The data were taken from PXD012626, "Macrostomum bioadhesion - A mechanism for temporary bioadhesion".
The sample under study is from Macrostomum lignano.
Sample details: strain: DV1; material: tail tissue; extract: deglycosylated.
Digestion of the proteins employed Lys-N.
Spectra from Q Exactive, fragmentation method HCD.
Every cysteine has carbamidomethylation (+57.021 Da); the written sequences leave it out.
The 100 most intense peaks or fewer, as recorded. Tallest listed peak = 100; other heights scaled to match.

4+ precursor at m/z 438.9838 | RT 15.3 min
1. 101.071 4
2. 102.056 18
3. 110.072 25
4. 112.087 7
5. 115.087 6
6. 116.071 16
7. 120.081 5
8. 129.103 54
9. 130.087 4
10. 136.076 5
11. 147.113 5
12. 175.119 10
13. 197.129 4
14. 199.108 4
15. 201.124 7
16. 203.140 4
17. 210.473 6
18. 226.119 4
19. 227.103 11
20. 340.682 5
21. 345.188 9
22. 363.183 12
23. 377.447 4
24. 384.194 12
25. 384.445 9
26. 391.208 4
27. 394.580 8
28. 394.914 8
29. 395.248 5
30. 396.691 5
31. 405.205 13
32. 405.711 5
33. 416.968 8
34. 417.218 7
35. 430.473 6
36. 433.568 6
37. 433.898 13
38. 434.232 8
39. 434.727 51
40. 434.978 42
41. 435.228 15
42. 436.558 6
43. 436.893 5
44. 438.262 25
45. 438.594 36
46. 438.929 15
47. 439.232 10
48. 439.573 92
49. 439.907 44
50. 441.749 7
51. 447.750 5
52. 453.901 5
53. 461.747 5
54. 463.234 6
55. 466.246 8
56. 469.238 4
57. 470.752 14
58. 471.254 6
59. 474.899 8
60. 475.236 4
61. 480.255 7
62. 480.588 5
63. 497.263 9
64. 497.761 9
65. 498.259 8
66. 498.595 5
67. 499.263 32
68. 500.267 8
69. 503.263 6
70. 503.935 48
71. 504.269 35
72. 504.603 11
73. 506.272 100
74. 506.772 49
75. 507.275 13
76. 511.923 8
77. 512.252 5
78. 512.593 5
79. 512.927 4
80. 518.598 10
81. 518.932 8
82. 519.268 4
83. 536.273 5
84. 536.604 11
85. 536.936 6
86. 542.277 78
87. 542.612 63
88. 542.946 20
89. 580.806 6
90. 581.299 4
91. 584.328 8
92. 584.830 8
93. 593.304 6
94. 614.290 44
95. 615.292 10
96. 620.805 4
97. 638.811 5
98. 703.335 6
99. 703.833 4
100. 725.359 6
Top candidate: KDLRNDERTRHELA, confident
Elemental formula: C71H121N27O25 | Calculated monoisotopic mass: 1751.9027 Da | Error: +1.9 ppm | Matched intensity: 49% | Bond coverage: 8 of 13 | Protein: Uncharacterized protein (BOX15_Mlig007625g1, A0A267EF42) | Position in protein: 119-132 | Stretches of unproven order: N5-D6, R8-R10, H11-E12, L13-A14
Peak identities:
506.272	y8++
542.277	y13+++
542.612	y13+++ M+1
434.727	precursor-NH3++++
506.772	y8++ M+1
503.935	y12+++
434.978	precursor-NH3++++ M+1
504.269	y12+++ M+1
499.263	internal-DLRN
110.072	imm. H
542.946	y13+++ M+2
102.056	imm. E
435.228	precursor-NH3++++ M+2
507.275	y8++ M+2
363.183	b6-NH3++
227.103	b2-NH3
504.603	y12+++ M+2
497.761	y8-NH3++
497.263	y8-H2O++
500.267	internal-DLRN M+1
498.259	y8-NH3++ M+1
466.246	y11+++
441.749	y7++
112.087	imm. R-NH3
725.359	b6-NH3
203.140	y2
620.805	y10++
469.238	y4
226.119	b2-H2O